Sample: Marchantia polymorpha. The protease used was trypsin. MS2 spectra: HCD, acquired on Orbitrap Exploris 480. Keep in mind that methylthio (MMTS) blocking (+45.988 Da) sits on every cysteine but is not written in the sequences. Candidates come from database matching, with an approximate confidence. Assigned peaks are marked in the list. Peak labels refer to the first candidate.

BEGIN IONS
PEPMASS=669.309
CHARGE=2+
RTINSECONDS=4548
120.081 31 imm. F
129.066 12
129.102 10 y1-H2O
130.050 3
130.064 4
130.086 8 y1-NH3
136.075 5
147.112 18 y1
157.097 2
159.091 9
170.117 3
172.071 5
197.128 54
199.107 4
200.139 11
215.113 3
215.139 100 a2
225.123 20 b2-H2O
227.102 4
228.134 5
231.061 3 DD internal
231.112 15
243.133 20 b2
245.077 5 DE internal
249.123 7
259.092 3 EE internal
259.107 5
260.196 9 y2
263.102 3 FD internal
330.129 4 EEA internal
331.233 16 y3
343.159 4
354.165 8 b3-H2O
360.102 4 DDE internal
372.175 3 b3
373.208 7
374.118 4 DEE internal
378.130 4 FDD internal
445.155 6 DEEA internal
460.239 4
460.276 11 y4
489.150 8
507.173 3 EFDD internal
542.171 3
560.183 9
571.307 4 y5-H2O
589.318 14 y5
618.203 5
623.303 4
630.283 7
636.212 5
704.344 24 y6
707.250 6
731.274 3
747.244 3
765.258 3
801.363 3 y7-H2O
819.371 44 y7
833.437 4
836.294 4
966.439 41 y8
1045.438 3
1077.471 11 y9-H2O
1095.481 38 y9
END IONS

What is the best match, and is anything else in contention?
EIEFDDEEALK (99%)

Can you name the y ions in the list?
y1, y2, y3, y4, y5, y6, y7, y8 and y9.

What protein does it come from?
ABC transporter domain-containing protein (Mp_4g06670, A0AAF6B743), residues 52 to 62; it is shared, with other genes numbering 1.

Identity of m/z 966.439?
m/z 966.439 is labelled y8, which refers to the last 8 residues (FDDEEALK), charge 1+.

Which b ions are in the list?
b2 and b3.